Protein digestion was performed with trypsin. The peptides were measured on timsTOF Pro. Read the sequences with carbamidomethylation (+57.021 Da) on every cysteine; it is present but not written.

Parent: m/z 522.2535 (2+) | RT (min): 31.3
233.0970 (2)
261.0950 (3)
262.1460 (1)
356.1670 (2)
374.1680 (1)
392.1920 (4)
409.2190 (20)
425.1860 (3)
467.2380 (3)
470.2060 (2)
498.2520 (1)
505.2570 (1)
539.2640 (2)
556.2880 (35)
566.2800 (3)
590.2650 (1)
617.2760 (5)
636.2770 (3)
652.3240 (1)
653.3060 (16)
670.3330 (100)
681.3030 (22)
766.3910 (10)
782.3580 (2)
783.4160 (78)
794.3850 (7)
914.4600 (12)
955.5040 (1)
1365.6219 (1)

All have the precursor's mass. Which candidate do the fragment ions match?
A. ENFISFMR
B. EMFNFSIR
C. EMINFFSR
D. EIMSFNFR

Choice C (EMINFFSR). Matched ions (b and y): 1 for A, 3 for B, 9 for C and 3 for D.

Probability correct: 0.99
Peak assignments:
ion	m/z
y2	262.15
y3	409.22
y4	556.29
y5	670.33
y6	783.42
y7	914.46
b2	261.10
b3	374.17
b6	782.36
y3-NH3	392.19
y4-NH3	539.26
y5-H2O	652.32
y5-NH3	653.31
y6-NH3	766.39
b3-H2O	356.17
b4-H2O	470.21
b5-H2O	617.28
a2	233.10